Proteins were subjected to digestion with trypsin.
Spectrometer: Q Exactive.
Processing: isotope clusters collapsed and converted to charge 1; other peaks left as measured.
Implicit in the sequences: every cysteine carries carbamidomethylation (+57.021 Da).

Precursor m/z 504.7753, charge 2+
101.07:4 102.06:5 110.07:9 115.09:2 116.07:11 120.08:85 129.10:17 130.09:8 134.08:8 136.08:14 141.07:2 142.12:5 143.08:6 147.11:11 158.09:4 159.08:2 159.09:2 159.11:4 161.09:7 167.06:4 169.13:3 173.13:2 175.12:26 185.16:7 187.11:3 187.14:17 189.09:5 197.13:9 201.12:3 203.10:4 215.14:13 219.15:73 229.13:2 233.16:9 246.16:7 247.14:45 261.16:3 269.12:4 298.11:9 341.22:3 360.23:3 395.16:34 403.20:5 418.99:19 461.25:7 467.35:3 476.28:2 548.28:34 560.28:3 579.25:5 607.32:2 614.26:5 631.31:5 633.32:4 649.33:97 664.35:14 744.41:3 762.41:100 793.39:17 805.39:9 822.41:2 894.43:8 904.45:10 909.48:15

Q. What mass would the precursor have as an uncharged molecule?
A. 1007.536 Da, from (m/z − 1.00728) × 2.

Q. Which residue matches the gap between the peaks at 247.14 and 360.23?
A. Here the gap is 113.09, a match for leucine or isoleucine (L/I) with its residue mass of 113.08.

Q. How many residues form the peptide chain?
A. 9 residues.

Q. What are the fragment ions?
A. {"101.07": "immonium Q", "120.08": "immonium F", "158.09": "y1-NH3", "161.09": "internal-TS-CO", "175.12": "y1", "187.14": "internal-IT-CO", "189.09": "internal-TS", "197.13": "internal-IT-H2O", "215.14": "internal-IT", "219.15": "a2", "233.16": "internal-FI-CO", "246.16": "y2", "247.14": "b2", "261.16": "internal-FI", "360.23": "b3", "461.25": "y4", "548.28": "y5", "631.31": "y6-H2O", "649.33": "y6", "744.41": "y7-H2O", "762.41": "y7", "909.48": "y8"}

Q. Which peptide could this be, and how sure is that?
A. VFITSSQAR (prob. 0.99)